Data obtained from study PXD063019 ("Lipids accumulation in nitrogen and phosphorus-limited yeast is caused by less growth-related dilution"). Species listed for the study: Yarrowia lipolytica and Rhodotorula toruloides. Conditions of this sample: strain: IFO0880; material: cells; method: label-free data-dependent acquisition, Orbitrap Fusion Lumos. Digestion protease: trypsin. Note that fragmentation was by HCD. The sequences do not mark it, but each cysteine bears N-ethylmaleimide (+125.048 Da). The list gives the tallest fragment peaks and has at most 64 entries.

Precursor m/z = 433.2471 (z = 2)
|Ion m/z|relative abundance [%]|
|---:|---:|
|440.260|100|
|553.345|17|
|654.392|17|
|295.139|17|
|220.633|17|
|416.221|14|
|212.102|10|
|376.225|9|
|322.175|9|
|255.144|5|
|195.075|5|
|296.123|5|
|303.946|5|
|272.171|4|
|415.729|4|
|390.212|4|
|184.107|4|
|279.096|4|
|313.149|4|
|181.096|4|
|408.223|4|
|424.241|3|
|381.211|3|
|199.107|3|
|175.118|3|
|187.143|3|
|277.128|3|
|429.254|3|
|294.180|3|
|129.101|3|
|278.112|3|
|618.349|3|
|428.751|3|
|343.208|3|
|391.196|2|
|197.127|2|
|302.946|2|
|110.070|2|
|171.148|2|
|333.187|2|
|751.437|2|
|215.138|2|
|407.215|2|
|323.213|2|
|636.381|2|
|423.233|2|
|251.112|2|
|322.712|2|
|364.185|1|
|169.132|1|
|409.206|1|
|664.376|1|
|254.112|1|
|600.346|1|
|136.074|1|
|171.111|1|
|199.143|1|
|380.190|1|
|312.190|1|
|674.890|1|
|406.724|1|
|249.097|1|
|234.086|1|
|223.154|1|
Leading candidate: NPTIPAPR
ID confidence: 0.99
PTMs: none
Elemental formula: C38H64N12O11
Calculated monoisotopic mass: 864.4818 Da
Intensity explained: 73%
Bond coverage: 7 of 7
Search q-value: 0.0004
Observed mass: 864.480 Da
Order taken from the database: none
Fragment annotation:
171.11 → int. PT-CO
175.12 → y1
181.10 → int. PT-H2O
184.11 → a2
187.14 → int. TI-CO
195.08 → b2-NH3
197.13 → int. TI-H2O
199.11 → int. PT
212.10 → b2
215.14 → int. TI
220.63 → y4 2+
255.14 → y2-NH3
272.17 → y2
294.18 → int. PTI-H2O
295.14 → b3-H2O
296.12 → b3-NH3
312.19 → int. PTI
313.15 → b3
343.21 → y3
376.23 → y7 2+
408.22 → b4-H2O
409.21 → b4-NH3
423.23 → y4-NH3
424.24 → precursor-H2O 2+
440.26 → y4
553.35 → y5
636.38 → y6-H2O
654.39 → y6
751.44 → y7